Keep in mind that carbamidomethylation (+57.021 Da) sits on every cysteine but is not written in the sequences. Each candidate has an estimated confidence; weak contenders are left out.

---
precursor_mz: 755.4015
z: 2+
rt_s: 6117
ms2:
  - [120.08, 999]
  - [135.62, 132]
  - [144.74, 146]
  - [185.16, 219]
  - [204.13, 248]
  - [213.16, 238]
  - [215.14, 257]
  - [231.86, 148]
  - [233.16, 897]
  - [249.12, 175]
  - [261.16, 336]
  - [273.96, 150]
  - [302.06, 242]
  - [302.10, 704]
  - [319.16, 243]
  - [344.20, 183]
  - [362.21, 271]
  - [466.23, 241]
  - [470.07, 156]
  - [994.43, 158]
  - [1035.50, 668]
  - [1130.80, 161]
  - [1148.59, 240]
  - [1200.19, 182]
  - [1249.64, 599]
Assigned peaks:
- 204.13: y2 +GK
- 319.16: y3 +D
- 466.23: y4 +F
- 1035.50: y9
- 1148.59: y10 +L
- 1249.64: y11 +T
- 261.16: b2 +IF
- 362.21: b3 +T
- 344.20: b3-H2O
- 233.16: a2
- 215.14: int TL
- 120.08: imm(F)
Call: IFTLNNDLIFDGK
Probability: 99%
Modified residues: none; Elemental formula: C70H108N16O21; Backbone bonds with an ion: 6 of 12; Protein match: Transcriptional regulator (BSQ49_00960, A0A3S6QM74); Measured neutral mass: 1508.788 Da

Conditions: Sample conditions: organism: Liquorilactobacillus hordei; strain: TMW 1.1822; material: whole culture cells; treatment: none (single culture); time: 10 hour; medium: water kefir medium. Digestion enzyme: trypsin. Mass spectrometer Q Exactive HF, fragmentation HCD.